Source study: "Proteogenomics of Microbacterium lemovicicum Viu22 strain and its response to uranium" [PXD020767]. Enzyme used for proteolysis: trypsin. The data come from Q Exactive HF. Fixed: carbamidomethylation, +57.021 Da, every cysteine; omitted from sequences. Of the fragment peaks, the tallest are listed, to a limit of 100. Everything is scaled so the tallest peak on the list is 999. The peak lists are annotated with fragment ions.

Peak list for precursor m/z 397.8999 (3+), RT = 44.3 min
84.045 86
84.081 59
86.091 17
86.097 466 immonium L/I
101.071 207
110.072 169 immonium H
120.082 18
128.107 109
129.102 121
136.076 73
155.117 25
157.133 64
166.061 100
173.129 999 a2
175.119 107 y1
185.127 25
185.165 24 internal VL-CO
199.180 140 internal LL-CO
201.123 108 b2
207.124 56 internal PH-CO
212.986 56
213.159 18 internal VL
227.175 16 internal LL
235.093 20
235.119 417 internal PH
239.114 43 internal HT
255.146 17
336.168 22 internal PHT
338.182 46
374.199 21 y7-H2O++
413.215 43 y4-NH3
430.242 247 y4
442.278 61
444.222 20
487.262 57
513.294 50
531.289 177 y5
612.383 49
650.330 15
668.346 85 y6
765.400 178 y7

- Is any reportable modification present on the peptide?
  Negative.

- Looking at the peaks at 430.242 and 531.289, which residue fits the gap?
  The gap amounts to 101.047; the matching residue is threonine (T) at residue mass 101.048.

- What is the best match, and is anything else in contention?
  1) TVLLPHTPGTR	99%